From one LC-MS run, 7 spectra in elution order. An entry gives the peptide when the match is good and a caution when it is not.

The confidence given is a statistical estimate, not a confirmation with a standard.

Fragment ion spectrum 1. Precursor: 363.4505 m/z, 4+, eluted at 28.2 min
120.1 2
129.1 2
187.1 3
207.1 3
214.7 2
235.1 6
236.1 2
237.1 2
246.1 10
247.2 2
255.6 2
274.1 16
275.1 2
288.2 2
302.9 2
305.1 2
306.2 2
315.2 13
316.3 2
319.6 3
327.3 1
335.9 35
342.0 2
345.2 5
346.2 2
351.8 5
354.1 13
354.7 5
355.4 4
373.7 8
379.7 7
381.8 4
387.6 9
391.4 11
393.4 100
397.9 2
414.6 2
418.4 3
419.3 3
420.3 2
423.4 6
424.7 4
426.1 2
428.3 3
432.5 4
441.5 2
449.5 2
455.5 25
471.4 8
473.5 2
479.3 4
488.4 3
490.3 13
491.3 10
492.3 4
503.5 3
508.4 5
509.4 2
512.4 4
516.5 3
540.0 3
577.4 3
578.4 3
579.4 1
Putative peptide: SWVHGVN[Deamidated]NKLPAK
Confidence: favoured, 80%
Lower-ranked matches: SWVHGVNN[Deamidated]KLPAK (outside chance, 15%)
Localization is not certain.
Assigned peaks (top candidate): a2 = 246.1 | b2 = 274.1 | y3 = 315.2 | y6 2+ = 335.9 | a3 = 345.2 | b7 2+ = 391.4 | y7 2+ = 393.4 | y4 = 428.3 | y12 3+ = 455.5

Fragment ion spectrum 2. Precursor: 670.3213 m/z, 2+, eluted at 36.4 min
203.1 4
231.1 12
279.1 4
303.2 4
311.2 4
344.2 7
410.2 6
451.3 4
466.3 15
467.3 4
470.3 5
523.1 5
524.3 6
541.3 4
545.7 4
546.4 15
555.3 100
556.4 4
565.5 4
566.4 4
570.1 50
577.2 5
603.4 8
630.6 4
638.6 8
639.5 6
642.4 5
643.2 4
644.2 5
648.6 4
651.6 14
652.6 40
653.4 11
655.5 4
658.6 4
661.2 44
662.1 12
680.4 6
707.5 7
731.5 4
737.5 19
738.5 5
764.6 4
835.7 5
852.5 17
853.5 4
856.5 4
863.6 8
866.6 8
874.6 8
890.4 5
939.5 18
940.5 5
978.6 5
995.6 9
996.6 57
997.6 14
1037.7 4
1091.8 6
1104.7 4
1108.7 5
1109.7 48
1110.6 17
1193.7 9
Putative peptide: TELGSDGN[Deamidated]VYGVK
Confidence: probable, 95%
Lower-ranked matches: none found
Mods: deamidation on N8 | Backbone bonds with an ion: 10 of 12 | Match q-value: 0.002 | Residues the ladder does not order: T1-E2, G11-V12
Assigned peaks: a2 = 203.1 | b2 = 231.1 | y3 = 303.2 | b3 = 344.2 | y4 = 466.3 | y4 13C = 467.3 | y11-H2O 2+ = 546.4 | y11 2+ = 555.3 | y5 = 565.5 | b6 = 603.4 | b7-H2O = 642.4 | precursor-H2O 2+ = 661.2 | y6 = 680.4 | y7 = 737.5 | y7 13C = 738.5 | y8 = 852.5 | y8 13C = 853.5 | b9-H2O = 856.5 | b9 = 874.6 | y9 = 939.5 | y9 13C = 940.5 | y10-H2O = 978.6 | y10 = 996.6 | y10 13C = 997.6 | b10 = 1037.7 | y11 = 1109.7 | y11 13C = 1110.6 | b12 = 1193.7

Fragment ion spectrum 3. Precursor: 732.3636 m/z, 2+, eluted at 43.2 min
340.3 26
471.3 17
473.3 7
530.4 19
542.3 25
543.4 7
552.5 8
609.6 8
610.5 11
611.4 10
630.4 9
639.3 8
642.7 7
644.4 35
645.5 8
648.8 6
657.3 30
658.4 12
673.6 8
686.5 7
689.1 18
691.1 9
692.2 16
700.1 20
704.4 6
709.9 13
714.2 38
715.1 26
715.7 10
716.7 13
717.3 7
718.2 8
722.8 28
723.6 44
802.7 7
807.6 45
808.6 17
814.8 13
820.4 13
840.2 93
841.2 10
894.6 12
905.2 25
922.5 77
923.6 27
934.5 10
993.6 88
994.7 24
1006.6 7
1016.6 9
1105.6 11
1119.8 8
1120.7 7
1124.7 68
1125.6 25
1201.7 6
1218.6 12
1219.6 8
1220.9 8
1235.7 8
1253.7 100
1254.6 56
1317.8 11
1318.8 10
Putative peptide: PIEMADYNGNLVK
Confidence: secure, 99%
Lower-ranked matches: none found
Mods: none | Backbone bonds with an ion: 11 of 12 | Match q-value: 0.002 | Residues the ladder does not order: P1-I2
Assigned peaks: b3 = 340.3 | b4 = 471.3 | y4 = 473.3 | y5 = 530.4 | b5 = 542.3 | b5 13C = 543.4 | b6-H2O = 639.3 | y6 = 644.4 | y6 13C = 645.5 | b6 = 657.3 | b6 13C = 658.4 | precursor-H2O 2+ = 723.6 | y7 = 807.6 | y7 13C = 808.6 | b7 = 820.4 | y8 = 922.5 | y8 13C = 923.6 | b8 = 934.5 | y9 = 993.6 | y9 13C = 994.7 | b10 = 1105.6 | y10 = 1124.7 | y10 13C = 1125.6 | b11-NH3 = 1201.7 | b11 = 1218.6 | b11 13C = 1219.6 | y11 = 1253.7 | y11 13C = 1254.6 | b12 = 1317.8 | b12 13C = 1318.8

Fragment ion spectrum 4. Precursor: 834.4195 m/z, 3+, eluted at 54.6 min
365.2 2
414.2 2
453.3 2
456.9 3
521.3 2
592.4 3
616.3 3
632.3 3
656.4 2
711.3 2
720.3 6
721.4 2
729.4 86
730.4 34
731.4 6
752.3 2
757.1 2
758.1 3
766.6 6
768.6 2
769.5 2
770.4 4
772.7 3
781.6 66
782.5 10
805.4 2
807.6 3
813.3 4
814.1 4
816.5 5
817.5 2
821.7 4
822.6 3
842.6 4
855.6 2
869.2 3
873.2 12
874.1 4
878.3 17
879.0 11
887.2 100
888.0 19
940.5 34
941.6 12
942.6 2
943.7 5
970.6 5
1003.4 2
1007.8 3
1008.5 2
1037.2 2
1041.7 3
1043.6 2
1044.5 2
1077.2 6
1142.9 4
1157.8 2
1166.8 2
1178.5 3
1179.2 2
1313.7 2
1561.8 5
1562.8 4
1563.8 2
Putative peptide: GIDTTKNPIPFEM[Oxidation]AQIPGPEMAK
Confidence: probable, 85%
Lower-ranked matches: AVDTTKNPIPFEM[Oxidation]AQIPGPEMAK (outside chance, 5%)
Different peptides fit this precursor.
Mods: oxidation on M13 | Backbone bonds with an ion: 11 of 22 | Residues the ladder does not order: G1-T5, N7-I9, P10-E12, G18-E20, A22-K23
Assigned peaks (top candidate): b6 = 616.3 | y6 = 632.3 | y7 = 729.4 | b14 2+ = 766.6 | y14 2+ = 781.6 | y8 = 842.6 | b16 2+ = 887.2 | b9 = 940.5 | b9 13C = 941.6 | y17 2+ = 943.7 | y9 = 970.6 | y18 2+ = 1007.8 | y10 = 1041.7 | b20 2+ = 1077.2 | b21 2+ = 1142.9 | b12 = 1313.7 | y14 = 1561.8 | y14 13C = 1562.8

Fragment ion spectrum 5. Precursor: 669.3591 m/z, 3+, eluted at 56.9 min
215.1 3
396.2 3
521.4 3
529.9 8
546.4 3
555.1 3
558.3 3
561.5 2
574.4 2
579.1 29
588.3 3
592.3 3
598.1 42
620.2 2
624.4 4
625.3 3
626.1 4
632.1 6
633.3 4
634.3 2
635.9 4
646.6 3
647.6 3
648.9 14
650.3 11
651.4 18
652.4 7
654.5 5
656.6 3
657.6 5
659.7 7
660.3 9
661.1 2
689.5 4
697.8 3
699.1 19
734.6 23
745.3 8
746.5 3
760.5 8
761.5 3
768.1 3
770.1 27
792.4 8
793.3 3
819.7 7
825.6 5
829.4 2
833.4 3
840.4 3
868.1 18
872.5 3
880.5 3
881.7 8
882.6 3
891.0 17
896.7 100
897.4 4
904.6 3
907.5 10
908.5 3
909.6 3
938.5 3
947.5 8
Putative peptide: TLGPVAAPTEVHFVN[Deamidated]DLPK
Confidence: probable, 90%
Lower-ranked matches: none found
Mods: deamidation on N15 | Backbone bonds with an ion: 8 of 18 | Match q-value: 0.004 | Residues the ladder does not order: T1-L2, P4-V5, T9-H12, F13-L17, P18-K19
Assigned peaks: b2 = 215.1 | b6-H2O = 521.4 | y16 3+ = 579.1 | y17 3+ = 598.1 | y11 2+ = 650.3 | y12 2+ = 699.1 | y13 2+ = 734.6 | y14 2+ = 770.1 | y7 = 833.4 | y16 2+ = 868.1 | b17 2+ = 881.7 | y17 2+ = 896.7

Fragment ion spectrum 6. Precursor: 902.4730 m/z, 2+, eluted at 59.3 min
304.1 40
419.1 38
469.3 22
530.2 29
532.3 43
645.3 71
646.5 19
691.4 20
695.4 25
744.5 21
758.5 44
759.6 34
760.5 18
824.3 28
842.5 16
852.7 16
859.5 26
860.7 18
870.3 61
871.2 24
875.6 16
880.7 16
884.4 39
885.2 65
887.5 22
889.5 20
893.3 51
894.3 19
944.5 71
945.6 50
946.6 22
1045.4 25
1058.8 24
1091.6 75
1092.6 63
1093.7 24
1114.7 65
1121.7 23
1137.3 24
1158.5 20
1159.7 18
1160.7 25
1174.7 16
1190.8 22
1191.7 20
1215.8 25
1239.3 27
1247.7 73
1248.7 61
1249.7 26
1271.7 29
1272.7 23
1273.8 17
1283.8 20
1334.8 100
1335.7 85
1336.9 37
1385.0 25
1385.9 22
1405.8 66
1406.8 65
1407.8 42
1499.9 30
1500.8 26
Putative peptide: LGNIASGVM[Oxidation]GELLLDER as its M+1 isotope
Confidence: secure, 99%
Lower-ranked matches: none found
Mods: oxidation on M9 | Backbone bonds with an ion: 11 of 16 | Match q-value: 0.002 | Residues the ladder does not order: L1-I4, G7-V8, E16-R17
Assigned peaks: y2 = 304.1 | y3 = 419.1 | b5 = 469.3 | y4 = 532.3 | y5 = 645.3 | b8-NH3 = 695.4 | y6 = 758.5 | b9-NH3 = 842.5 | b9 = 859.5 | y7 = 887.5 | precursor-H2O 2+ = 893.3 | y8 = 944.5 | y8 13C = 945.6 | b11 = 1045.4 | y9 = 1091.6 | y9 13C = 1092.6 | b12 = 1158.5 | b12 13C = 1159.7 | y11 = 1247.7 | y11 13C = 1248.7 | b13 = 1271.7 | b13 13C = 1272.7 | y12 = 1334.8 | y12 13C = 1335.7 | y13 = 1405.8 | y13 13C = 1406.8 | b15 = 1499.9

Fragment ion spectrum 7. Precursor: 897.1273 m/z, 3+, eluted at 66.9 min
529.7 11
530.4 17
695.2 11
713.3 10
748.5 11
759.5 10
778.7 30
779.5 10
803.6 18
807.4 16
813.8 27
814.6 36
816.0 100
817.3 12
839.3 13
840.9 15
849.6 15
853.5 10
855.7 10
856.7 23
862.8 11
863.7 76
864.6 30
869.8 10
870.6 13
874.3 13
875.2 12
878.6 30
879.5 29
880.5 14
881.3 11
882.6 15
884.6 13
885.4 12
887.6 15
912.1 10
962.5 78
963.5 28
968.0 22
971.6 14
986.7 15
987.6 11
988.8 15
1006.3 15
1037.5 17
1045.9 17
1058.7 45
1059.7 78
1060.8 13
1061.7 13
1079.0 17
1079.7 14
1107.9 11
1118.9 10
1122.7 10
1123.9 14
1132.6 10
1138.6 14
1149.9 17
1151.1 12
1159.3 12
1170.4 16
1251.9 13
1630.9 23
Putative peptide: NMITGASQADAAVLIVAVPDGVM[Oxidation]AQTK as its M+2 isotope
Confidence: uncertain, 60%
Lower-ranked matches: something else (uncertain, 40%)
Assigned peaks: b16 2+ = 778.7 | y16 2+ = 814.6 | b18 2+ = 863.7 | b9 = 874.3 | b19 2+ = 912.1 | y9 = 962.5 | y9 13C = 963.5 | y10 = 1061.7 | y11 = 1132.6

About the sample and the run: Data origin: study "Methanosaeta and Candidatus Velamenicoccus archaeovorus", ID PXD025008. Proteins were cut into peptides with trypsin. MS instrument: LTQ Orbitrap Velos | fragmentation: CID. Fragment m/z values are accurate only to about 0.5.